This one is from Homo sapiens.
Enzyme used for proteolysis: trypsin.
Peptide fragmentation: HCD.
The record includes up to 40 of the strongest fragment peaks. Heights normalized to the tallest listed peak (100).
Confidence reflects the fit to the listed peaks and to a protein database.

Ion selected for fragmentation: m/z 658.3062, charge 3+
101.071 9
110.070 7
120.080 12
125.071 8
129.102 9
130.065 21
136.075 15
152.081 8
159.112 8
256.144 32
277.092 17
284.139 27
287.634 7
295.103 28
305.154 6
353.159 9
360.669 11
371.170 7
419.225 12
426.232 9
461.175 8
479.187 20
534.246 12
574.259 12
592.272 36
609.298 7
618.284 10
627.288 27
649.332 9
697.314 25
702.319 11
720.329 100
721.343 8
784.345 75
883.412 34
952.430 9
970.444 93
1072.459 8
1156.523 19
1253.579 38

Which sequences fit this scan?
(+42.01)-HDPSLQPWSVSYDGGSAK
Certainty: secure, 99%
Other candidates: none in contention

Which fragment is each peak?
Imm-Q 101.071, Imm-H 110.070, y1-H2O 129.102, Imm-Y 136.075, a1 152.081, internal-PW-CO 256.144, b2-H2O 277.092, internal-PW 284.139, b5-H2O++ 287.634, b2 295.103, internal-PWS-H2O 353.159, b6++ 360.669, internal-PWS 371.170, y5 419.225, internal-PSLQ 426.232, b4-H2O 461.175, b4 479.187, y6 534.246, b5-H2O 574.259, b5 592.272, y12-H2O++ 618.284, y12++ 627.288, y7 697.314, b6-H2O 702.319, b6 720.329, y8 784.345, y9 883.412, y10-H2O 952.430, y10 970.444, y11 1156.523, y12 1253.579